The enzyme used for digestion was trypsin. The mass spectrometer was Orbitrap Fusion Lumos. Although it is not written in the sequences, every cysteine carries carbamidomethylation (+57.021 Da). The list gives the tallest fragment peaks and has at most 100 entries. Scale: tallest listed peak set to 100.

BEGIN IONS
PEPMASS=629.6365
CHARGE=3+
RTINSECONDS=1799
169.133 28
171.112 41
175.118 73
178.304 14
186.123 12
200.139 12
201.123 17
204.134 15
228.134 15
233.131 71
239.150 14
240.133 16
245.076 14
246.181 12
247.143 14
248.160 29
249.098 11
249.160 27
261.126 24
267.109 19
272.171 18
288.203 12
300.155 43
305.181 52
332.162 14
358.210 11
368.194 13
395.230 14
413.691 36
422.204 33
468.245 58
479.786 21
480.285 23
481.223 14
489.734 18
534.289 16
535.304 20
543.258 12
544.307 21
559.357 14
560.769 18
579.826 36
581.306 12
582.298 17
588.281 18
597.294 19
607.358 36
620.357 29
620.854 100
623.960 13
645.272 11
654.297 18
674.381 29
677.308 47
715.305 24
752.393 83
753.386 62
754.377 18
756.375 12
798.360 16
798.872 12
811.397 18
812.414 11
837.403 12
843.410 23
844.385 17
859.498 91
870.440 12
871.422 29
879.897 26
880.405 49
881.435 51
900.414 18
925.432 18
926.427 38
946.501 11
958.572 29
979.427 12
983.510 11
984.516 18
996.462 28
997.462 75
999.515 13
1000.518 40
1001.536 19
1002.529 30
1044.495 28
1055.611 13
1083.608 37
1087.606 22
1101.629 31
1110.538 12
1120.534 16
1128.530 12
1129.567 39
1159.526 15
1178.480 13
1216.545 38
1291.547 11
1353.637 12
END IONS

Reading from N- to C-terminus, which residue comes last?
Lysine, K.

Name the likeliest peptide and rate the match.
1. KYLEHGDYEGNLYGTK: 99%

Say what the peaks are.
y7 752.393
y4 468.245
y3 305.181
y8 881.435
y15^2 isotope 880.405
y12^2 677.308
y11 1216.545
b7-NH3^2 413.691
b7^2 422.204
y2 248.160
y9 1044.495
y15^2 879.897
b4 534.289
y14^2 798.360
y10 1159.526
precursor-NH3^3 623.960
internal YLEH 543.258
b11-NH3^2 645.272

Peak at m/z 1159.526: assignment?
The ion observed at m/z 1159.526 is y10. It represents the last 10 residues (DYEGNLYGTK), charge 1+.

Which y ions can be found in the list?
y2, y3, y4, y7, y8, y9, y10, y11, y12, y14 and y15.

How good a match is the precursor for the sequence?
m/z calculated: 629.6355. Resulting error: +1.6 ppm.

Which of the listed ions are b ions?
b4 and b7.